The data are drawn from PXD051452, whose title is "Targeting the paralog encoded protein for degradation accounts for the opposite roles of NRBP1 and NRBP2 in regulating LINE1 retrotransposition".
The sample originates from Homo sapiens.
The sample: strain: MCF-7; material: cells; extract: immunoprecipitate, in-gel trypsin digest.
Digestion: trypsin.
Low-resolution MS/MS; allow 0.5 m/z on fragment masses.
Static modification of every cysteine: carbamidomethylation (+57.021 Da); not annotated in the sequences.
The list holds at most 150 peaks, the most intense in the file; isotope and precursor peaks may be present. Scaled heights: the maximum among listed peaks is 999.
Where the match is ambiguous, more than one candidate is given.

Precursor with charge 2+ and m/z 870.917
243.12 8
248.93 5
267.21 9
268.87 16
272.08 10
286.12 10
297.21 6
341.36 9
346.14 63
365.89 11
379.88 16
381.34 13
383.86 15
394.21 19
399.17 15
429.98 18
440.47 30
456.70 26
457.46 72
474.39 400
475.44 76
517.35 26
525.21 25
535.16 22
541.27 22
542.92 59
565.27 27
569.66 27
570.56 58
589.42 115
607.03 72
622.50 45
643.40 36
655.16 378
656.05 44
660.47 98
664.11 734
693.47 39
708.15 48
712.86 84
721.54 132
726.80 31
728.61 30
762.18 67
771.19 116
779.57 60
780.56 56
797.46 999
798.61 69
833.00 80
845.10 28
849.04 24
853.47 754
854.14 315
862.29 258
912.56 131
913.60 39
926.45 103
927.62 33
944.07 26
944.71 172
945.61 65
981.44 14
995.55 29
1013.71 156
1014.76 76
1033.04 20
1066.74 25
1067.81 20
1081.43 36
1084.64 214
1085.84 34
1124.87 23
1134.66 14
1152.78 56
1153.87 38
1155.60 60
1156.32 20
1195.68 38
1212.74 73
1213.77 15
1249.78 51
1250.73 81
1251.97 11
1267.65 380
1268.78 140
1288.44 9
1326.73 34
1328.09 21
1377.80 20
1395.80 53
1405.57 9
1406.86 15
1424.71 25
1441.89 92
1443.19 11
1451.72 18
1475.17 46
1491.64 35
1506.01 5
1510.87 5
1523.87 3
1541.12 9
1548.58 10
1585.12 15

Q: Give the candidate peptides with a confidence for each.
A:
  SLVDNGAATDHADKNGR (99%)

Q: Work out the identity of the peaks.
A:
  474.39 y4
  475.44 y4 M+1
  542.92 y10^2
  589.42 y5
  607.03 y12^2
  643.40 y6-NH3
  655.16 y13-H2O^2
  660.47 y6
  664.11 y13^2
  721.54 y14^2
  728.61 b8
  771.19 y15^2
  779.57 y7-H2O
  797.46 y7
  798.61 y7 M+1
  862.29 p-H2O^2
  912.56 y8
  913.60 y8 M+1
  926.45 b10-H2O
  944.71 b10
  945.61 b10 M+1
  995.55 y9-H2O
  1013.71 y9
  1014.76 y9 M+1
  1084.64 y10
  1134.66 b12-H2O
  1152.78 b12
  1153.87 b12 M+1
  1155.60 y11
  1195.68 y12-NH3
  1212.74 y12
  1213.77 y12 M+1
  1249.78 b13-H2O
  1250.73 b13-NH3
  1267.65 b13
  1268.78 b13 M+1
  1326.73 y13
  1377.80 b14-H2O
  1395.80 b14
  1424.71 y14-NH3
  1441.89 y14